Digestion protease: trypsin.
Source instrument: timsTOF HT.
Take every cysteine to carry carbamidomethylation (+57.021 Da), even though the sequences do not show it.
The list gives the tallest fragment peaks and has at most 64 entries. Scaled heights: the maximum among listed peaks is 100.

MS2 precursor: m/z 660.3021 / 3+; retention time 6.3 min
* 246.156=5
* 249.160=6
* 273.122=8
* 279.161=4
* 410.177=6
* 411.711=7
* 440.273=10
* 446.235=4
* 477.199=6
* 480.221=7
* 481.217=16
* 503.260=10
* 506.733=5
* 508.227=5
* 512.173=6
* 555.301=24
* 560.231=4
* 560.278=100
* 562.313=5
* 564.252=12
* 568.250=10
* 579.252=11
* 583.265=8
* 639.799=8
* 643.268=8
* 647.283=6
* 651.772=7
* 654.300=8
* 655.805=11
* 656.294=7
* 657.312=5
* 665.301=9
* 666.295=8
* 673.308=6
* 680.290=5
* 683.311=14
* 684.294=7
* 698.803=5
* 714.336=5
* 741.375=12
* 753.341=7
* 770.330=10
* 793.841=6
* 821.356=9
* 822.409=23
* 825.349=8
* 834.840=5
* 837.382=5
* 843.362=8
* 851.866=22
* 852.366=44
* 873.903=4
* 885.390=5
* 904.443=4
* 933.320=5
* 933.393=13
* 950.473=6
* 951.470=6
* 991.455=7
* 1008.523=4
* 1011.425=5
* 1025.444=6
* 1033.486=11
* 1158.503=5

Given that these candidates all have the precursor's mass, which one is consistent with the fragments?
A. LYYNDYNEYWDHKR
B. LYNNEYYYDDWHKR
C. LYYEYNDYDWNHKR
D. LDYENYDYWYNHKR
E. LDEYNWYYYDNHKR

(A)

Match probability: 90%
Fragment assignments: [(249.160, "a2"), (440.273, "y3"), (555.301, "y4"), (568.250, "y12+++"), (647.283, "y9-NH3++"), (655.805, "y9++"), (741.375, "y5"), (770.330, "y11++"), (851.866, "y12++"), (852.366, "y12++ iso1"), (904.443, "y6"), (933.393, "y13++"), (1033.486, "y7")]